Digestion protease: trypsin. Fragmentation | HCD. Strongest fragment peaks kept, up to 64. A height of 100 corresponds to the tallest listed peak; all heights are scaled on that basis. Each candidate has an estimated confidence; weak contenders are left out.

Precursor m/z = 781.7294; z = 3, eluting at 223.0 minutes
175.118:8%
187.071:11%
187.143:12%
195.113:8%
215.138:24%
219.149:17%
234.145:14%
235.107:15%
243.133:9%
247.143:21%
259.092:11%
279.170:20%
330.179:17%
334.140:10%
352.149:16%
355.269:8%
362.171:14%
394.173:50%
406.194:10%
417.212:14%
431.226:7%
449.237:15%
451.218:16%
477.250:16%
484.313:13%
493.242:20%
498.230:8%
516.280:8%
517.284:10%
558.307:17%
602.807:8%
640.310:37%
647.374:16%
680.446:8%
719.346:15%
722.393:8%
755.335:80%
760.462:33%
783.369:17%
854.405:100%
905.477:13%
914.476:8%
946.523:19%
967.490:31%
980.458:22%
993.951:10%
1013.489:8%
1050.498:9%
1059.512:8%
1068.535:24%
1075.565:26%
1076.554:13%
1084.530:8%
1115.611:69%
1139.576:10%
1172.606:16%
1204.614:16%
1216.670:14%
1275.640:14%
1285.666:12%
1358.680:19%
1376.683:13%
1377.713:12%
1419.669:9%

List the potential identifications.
{"KIIEYIGEEEATLVDFVC[+57.0215]SK": 0.99}

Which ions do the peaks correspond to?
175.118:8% unknown
187.071:11% internal-GE
187.143:12% internal-TL-CO
195.113:8% unknown
215.138:24% internal-TL
219.149:17% internal-FV-CO
234.145:14% y2+
235.107:15% unknown
243.133:9% internal-IE
247.143:21% internal-FV
259.092:11% internal-EE
279.170:20% unknown
330.179:17% unknown
334.140:10% unknown
352.149:16% unknown
355.269:8% b3+
362.171:14% internal-VDF
394.173:50% y3+
406.194:10% internal-IEY
417.212:14% unknown
431.226:7% unknown
449.237:15% unknown
451.218:16% unknown
477.250:16% unknown
484.313:13% b4+
493.242:20% y4+
498.230:8% unknown
516.280:8% unknown
517.284:10% unknown
558.307:17% unknown
602.807:8% b10++
640.310:37% y5+
647.374:16% b5+
680.446:8% unknown
719.346:15% unknown
722.393:8% unknown
755.335:80% y6+
760.462:33% b6+
783.369:17% unknown
854.405:100% y7+
905.477:13% unknown
914.476:8% unknown
946.523:19% b8+
967.490:31% y8+
980.458:22% unknown
993.951:10% unknown
1013.489:8% unknown
1050.498:9% unknown
1059.512:8% unknown
1068.535:24% y9+
1075.565:26% b9+
1076.554:13% unknown
1084.530:8% unknown
1115.611:69% unknown
1139.576:10% y10+
1172.606:16% unknown
1204.614:16% b10+
1216.670:14% unknown
1275.640:14% b11+
1285.666:12% unknown
1358.680:19% b12-H2O+
1376.683:13% b12+
1377.713:12% unknown
1419.669:9% unknown